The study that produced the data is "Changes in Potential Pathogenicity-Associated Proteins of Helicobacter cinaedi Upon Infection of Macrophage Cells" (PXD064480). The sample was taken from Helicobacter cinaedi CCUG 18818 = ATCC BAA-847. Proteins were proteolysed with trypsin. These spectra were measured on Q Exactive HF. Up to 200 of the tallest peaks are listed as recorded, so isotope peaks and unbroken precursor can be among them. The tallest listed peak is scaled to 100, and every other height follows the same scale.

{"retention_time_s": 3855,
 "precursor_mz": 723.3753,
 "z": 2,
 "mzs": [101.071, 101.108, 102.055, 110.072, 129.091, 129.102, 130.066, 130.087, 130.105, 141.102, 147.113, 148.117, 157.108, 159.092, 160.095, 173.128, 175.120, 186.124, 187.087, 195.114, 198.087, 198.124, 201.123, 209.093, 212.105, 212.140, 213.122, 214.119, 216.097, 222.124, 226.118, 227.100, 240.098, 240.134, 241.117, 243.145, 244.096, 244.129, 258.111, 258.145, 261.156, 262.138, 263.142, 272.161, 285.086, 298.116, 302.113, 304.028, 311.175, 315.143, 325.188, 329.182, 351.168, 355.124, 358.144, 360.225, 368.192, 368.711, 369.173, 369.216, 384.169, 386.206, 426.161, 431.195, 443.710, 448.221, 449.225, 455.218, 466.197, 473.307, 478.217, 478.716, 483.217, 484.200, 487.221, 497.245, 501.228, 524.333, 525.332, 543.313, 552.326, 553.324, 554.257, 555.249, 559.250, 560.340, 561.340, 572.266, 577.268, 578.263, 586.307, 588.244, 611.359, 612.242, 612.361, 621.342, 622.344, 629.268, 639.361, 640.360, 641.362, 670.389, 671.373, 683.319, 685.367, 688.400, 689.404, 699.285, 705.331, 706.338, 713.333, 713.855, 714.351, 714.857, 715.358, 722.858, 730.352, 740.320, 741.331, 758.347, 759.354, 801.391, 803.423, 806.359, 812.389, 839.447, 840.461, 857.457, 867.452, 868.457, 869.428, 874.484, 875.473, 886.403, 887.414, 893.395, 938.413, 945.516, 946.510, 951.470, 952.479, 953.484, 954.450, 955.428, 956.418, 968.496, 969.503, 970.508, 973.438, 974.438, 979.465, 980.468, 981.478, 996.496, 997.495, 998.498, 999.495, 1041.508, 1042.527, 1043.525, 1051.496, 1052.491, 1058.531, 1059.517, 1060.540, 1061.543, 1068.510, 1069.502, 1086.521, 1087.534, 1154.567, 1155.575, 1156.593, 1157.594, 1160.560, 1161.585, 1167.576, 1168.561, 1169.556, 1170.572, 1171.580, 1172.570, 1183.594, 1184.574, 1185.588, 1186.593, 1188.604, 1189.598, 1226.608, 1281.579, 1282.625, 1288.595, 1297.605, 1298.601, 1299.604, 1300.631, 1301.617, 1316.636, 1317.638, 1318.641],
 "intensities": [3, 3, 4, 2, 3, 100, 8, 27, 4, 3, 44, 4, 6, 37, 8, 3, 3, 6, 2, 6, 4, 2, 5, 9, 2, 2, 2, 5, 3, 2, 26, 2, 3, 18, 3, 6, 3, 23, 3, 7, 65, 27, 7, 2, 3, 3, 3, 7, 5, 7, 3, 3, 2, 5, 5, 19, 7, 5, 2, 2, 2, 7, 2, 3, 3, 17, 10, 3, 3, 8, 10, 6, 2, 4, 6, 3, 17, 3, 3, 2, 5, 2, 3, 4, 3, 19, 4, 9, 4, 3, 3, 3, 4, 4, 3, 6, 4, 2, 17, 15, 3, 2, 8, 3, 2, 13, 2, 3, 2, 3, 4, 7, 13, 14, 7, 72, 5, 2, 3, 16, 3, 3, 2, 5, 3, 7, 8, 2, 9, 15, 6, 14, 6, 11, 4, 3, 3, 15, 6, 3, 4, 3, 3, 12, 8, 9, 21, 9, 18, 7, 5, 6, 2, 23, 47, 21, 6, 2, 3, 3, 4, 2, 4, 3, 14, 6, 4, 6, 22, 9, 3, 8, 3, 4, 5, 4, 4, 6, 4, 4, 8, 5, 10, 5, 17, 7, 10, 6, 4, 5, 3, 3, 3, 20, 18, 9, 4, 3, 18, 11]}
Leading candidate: KEQN(deam)AWQSLVNK [high, 99%]
Modified residues: deamidation on N4
Formula: C63H100N18O21
Theoretical neutral mass: 1444.7310 Da
Precursor mass error: +3.5 ppm
Matched intensity: 52%
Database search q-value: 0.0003
Source protein: Small ribosomal subunit protein bS6 (rpsF, A0AAI8MLE7)
Protein positions: 97-108
Species: Helicobacter cinaedi
Neutral mass: 1444.736 Da
Fragment matches: 101.07: imm(Q), 101.11: a1, 102.06: imm(E), 129.10: y1-H2O, 130.09: y1-NH3, 130.11: y1-H2O+i, 147.11: y1, 148.12: y1+i, 159.09: imm(W), 160.10: imm(W)+i, 173.13: int. SL-CO, 186.12: int. VN-CO, 198.09: int. QS-H2O, 201.12: int. SL, 214.12: int. VN, 216.10: int. QS, 240.13: b2-H2O, 241.12: b2-NH3, 243.15: y2-H2O, 244.13: y2-NH3, 258.15: b2, 261.16: y2, 315.14: int. WQ, 329.18: int. QSL, 360.23: y3, 368.19: b3-H2O, 369.17: b3-NH3, 386.21: b3, 443.71: b7²⁺, 473.31: y4, 478.22: b8-H2O²⁺, 478.72: b8-H2O²⁺+i, 483.22: b4-H2O, 484.20: b4-NH3, 487.22: b8²⁺, 501.23: b4, 543.31: y5-NH3, 554.26: b5-H2O, 555.25: b5-NH3, 560.34: y5, 561.34: y5+i, 572.27: b5, 670.39: y6-H2O, 671.37: y6-NH3, 688.40: y6, 689.40: y6+i, 714.86: p-NH3²⁺, 715.36: p-NH3²⁺+i, 730.35: a6, 758.35: b6, 759.35: b6+i, 857.46: y7-NH3, 874.48: y7, 886.40: b7, 945.52: y8, 955.43: b8-H2O, 956.42: b8-NH3, 973.44: b8, 974.44: b8+i, 1042.53: y9-H2O, 1043.53: y9-H2O+i, 1058.53: a9, 1060.54: y9, 1061.54: y9+i, 1068.51: b9-H2O, 1069.50: b9-NH3, 1086.52: b9, 1157.59: a10, 1167.58: b10-H2O, 1168.56: b10-NH3, 1169.56: b10-NH3+i, 1171.58: y10-NH3, 1185.59: b10, 1186.59: b10+i, 1188.60: y10, 1189.60: y10+i, 1300.63: y11-NH3, 1317.64: y11, 1318.64: y11+i